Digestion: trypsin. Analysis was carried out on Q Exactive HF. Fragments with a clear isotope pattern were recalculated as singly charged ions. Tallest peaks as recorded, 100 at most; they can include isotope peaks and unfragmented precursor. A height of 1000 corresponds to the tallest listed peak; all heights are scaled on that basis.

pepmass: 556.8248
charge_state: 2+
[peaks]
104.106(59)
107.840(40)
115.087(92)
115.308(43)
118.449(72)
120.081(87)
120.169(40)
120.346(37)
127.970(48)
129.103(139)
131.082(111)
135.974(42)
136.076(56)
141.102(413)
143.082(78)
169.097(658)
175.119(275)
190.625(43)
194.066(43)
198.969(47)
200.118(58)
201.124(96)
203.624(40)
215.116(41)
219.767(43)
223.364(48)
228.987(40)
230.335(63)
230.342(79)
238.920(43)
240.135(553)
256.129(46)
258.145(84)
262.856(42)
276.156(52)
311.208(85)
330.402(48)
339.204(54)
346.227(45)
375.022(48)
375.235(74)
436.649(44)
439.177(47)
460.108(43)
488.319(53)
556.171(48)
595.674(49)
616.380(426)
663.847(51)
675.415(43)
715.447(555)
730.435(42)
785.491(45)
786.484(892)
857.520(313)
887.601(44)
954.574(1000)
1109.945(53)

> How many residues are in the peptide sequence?
Peptide length = 11 residues.

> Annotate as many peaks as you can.
175.119 = y1 +R; 375.235 = y3 +TV; 488.319 = y4 +L; 616.380 = y5 +Q; 715.447 = y6 +V; 786.484 = y7 +A; 857.520 = y8 +A; 954.574 = y9 +P; 256.129 = b3 +SAP; 131.082 = a2; 115.087 = int AA-CO; 141.102 = int AP-CO; 143.082 = int AA; 169.097 = int AP; 201.124 = int TV; 240.135 = int APA; 339.204 = int PAAV

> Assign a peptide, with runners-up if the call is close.
* SAPAAVQLTVR - 0.99

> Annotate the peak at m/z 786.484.
m/z 786.484 represents y7, namely the last 7 residues (AVQLTVR), charge 1+.

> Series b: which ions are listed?
b3.